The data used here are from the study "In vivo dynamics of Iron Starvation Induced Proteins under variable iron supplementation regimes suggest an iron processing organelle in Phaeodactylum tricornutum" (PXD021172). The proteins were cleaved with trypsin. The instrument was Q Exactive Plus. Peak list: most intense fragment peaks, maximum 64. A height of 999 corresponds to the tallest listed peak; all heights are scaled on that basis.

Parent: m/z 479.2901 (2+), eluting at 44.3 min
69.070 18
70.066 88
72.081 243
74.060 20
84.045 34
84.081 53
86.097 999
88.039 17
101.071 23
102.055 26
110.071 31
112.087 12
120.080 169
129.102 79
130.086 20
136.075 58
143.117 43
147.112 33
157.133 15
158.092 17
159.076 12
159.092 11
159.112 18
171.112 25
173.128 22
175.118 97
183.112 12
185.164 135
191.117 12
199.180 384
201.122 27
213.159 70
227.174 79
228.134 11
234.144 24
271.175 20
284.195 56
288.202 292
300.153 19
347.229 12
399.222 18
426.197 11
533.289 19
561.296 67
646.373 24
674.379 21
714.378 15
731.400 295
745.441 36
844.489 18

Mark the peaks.
175.118: y1
288.202: y2
561.296: y5
674.379: y6
731.400: y7
844.489: y8
227.174: b2
284.195: b3
158.092: y1-NH3
271.175: y2-NH3
714.378: y7-NH3
199.180: a2
143.117: internal IG-CO
159.076: internal GT
171.112: internal IG
228.134: internal GLG
74.060: immonium T
86.097: immonium L/I
88.039: immonium D
112.087: immonium R-NH3

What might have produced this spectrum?
1) LIGLGTDIR | 99%
Probable second peptide in the scan: VIVLADISK (2+, m/z 479.30): y1 147.112, b2 213.159, y2 234.144, y3 347.229, y5 533.289, y6 646.373, y7 745.441